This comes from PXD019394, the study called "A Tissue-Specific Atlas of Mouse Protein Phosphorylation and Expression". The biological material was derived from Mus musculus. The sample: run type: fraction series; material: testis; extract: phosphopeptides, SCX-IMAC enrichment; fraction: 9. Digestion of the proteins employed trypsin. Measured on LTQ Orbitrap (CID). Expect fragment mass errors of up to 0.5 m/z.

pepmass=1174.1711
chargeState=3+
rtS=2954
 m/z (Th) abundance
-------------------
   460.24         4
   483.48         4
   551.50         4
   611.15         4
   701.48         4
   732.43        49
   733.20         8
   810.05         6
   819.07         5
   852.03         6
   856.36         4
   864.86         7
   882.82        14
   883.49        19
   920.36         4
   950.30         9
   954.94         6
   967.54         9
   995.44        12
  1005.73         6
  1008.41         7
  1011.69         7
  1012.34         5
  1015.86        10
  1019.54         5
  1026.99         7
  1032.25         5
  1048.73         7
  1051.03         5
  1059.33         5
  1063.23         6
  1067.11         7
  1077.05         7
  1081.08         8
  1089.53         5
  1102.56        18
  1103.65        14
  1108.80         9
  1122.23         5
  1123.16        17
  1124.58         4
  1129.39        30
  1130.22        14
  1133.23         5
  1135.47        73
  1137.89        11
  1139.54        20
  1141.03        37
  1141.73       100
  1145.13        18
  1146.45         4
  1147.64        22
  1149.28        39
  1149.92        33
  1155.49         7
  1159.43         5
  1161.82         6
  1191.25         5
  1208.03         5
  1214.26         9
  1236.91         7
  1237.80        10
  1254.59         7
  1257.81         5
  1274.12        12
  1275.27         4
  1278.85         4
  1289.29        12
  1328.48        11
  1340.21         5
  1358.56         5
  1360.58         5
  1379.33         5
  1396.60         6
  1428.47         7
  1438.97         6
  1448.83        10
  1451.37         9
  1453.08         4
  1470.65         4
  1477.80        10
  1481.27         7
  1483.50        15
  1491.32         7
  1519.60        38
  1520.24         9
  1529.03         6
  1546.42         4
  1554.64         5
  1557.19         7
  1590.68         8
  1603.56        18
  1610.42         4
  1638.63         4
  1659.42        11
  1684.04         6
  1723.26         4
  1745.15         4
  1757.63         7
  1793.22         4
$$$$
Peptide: VIQATTHFLQKPVPGFEEC(+57.02)EDEVT(+79.97)SDPAT(+79.97)D (confidence 50%); else VIQATTHFLQKPVPGFEEC(+57.02)EDEVTS(+79.97)DPAT(+79.97)D (confidence 40%)
Species: Mus musculus
Precursor neutral mass: 3519.491 Da
Annotation (first sequence):
mz,ion
732.43,b(13)²⁺
883.49,b(16)²⁺
1011.69,b(9)
1139.54,b(10)
1141.73,parent-H3PO4³⁺
1147.64,b(20)-H2O²⁺
1214.26,b(21)²⁺
1278.85,b(22)²⁺
1328.48,b(23)²⁺
1470.65,b(26)-H3PO4²⁺
1519.60,b(26)²⁺ or b(27)-H3PO4²⁺
1554.64,b(28)-H3PO4²⁺
1590.68,y(27)²⁺
1603.56,b(28)²⁺